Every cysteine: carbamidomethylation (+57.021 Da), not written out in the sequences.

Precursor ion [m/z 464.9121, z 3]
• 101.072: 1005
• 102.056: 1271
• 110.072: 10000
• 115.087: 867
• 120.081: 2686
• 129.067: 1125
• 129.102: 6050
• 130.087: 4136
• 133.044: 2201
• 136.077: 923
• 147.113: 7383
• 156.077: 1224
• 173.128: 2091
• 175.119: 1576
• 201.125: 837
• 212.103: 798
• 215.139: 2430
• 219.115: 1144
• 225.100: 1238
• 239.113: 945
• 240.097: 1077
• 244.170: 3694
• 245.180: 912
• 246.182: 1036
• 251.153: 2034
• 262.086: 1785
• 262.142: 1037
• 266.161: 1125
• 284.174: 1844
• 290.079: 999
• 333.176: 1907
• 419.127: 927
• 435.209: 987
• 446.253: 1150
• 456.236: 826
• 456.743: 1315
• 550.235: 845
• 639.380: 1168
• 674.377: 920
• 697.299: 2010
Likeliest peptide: ASLHSSHTVQTPK
P(correct): 0.60
Lower-ranked matches: none found
Measured neutral mass: 1391.714 Da
Marked peaks: imm. Q (101.07) | imm. H (110.07) | y1-18 (129.10) | y1-17 (130.09) | y1 (147.11) | y2 (244.17) | y4-17 (456.24)

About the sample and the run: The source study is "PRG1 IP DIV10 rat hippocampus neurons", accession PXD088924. Derived from Rattus norvegicus. Digested with trypsin. The measurements were made on Q Exactive HF-X. Fragment m/z values are singly charged equivalents where a charge could be assigned, and as recorded otherwise.